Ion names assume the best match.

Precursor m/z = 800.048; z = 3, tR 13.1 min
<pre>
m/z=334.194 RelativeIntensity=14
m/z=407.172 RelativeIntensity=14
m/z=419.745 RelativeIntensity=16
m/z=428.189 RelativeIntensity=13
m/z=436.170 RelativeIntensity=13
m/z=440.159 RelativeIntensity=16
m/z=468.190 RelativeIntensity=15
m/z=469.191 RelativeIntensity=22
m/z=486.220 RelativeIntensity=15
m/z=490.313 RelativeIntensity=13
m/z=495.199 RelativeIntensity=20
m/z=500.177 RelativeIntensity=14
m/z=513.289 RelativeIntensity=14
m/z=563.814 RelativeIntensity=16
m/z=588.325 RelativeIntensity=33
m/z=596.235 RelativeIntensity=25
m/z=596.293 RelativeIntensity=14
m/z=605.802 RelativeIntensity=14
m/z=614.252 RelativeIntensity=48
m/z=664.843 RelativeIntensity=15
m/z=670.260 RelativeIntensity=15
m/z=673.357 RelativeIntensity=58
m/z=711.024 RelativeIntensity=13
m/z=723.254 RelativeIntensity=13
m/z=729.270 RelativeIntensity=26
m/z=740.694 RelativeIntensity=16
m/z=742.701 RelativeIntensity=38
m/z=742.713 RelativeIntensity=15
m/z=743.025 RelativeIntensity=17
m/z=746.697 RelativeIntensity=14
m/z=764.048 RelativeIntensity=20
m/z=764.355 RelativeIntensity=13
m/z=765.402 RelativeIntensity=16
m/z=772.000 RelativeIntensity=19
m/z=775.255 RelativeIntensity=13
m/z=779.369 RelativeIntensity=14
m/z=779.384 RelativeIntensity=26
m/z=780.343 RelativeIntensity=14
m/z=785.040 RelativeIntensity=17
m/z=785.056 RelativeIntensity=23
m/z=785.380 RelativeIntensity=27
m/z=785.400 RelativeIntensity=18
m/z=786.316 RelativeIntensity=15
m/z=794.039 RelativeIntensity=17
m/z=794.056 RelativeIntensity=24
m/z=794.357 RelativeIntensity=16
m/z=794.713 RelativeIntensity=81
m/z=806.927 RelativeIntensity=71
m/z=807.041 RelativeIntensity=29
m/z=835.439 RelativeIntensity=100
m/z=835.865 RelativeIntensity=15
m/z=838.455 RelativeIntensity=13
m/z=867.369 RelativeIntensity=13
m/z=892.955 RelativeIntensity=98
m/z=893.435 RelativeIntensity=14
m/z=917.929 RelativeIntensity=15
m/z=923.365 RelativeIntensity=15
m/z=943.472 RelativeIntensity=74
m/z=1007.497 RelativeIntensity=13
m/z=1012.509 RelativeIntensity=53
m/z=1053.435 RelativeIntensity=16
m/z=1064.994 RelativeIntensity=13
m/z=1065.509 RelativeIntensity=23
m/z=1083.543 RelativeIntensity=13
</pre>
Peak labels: 838.455 y7, 1012.509 y9, 673.357 y12(2+), 806.927 y15(2+), 835.439 y16(2+), 892.955 y17(2+), 943.472 y18(2+), 1007.497 y19(2+), 742.701 y21(3+), 614.252 b5, 729.270 b6, 1053.435 b10, 664.843 y12-NH3(2+), 596.235 b5-H2O, 794.039 precursor-H2O(3+), 794.357 precursor-NH3(3+)
Peptide call: (cam)-DPDQTDGPGLGYLSSHIANVER
Reliability: doubtful
Competing matches: DPD(cam)QTDGPGLGYLSSHIANVER, doubtful; D(cam)PDQTDGPGLGYLSSHIANVER, doubtful
These differ only in where the modification sits.
Measured neutral mass: 2397.122 Da

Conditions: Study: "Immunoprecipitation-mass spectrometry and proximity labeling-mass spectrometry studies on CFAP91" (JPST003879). This sample is of Mus musculus origin. The sample: method: nanoLC-MS/MS, timsTOF Pro. Protease for the digest: trypsin.